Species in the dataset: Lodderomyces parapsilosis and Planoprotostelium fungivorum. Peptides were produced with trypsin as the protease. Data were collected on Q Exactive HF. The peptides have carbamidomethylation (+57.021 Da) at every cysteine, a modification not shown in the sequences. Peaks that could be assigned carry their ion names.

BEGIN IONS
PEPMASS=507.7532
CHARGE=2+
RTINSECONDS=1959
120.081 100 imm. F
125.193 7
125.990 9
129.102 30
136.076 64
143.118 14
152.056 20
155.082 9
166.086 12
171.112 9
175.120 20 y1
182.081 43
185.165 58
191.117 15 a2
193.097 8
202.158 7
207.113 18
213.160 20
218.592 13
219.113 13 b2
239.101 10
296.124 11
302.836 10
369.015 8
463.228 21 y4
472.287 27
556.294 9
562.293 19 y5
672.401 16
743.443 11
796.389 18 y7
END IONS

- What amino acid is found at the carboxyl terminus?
  Arginine (R).

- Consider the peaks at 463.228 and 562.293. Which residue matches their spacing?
  The peaks are 99.065 apart, matching valine (V) with residue mass 99.068.

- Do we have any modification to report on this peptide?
  No modification to report.

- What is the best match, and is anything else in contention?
  - FASFVSSNR (98%)